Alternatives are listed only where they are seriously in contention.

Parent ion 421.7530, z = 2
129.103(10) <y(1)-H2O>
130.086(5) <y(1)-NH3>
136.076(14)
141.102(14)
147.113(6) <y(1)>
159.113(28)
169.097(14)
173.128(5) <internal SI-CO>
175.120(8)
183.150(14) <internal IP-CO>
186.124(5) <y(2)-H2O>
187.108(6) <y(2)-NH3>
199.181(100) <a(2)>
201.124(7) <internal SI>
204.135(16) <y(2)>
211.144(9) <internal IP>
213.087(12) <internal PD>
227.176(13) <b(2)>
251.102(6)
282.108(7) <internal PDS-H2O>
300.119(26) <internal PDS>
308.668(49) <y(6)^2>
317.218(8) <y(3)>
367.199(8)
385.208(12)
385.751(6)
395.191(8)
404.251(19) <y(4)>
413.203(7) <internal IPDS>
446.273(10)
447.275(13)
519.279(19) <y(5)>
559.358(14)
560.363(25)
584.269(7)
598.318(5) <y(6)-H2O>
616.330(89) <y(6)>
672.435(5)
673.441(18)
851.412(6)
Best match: LIPDSIGK (99%)
Modifications: none
Theoretical neutral mass: 841.4909 Da
Matched intensity: 67%
Source protein: Small ribosomal subunit protein eS1 (RPS3A, P61247)
Precursor neutral mass: 841.491 Da

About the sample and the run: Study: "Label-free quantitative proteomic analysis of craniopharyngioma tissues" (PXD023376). The sample under study is from Homo sapiens. Sample details: material: tumor tissue; clinical group: papillary craniopharyngioma. Digestion protease: trypsin. Note that the data were acquired on Q Exactive Plus with HCD fragmentation.